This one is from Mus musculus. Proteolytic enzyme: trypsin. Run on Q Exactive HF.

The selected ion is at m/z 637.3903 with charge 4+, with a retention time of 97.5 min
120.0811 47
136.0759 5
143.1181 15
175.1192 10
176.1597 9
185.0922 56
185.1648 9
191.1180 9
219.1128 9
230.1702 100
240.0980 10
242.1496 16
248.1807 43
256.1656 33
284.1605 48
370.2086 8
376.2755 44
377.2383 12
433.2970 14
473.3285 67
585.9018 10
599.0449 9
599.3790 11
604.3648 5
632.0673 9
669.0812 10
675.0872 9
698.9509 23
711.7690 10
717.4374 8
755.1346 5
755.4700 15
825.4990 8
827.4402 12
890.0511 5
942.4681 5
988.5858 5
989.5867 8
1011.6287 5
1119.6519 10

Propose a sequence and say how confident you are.
(+42.01)-AAVLQQVLERPELNK(+229.16)LPK(+229.16), 0.99

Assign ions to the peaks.
y1 (376.2755), y2 (473.3285), y6^2 (585.9018), y8^2 (698.9509), y11^3 (599.0449), y12^3 (632.0673), y13^2 (1011.6287), y14^3 (717.4374), y15^3 (755.1346), b2 (185.0922), b3 (284.1605), a3 (256.1656), int. LQ (242.1496), int. LQQ (370.2086), whole tag (230.1702), y11^3 M+1 (599.3790)

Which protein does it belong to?
Nucleoprotein TPR (Tpr, F6ZDS4), residues 76 to 93.

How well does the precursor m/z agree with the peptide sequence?
The calculated m/z is 637.3913, so the error is -1.6 ppm.

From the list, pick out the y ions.
y1, y2, y6, y8, y11, y12, y13, y14 and y15.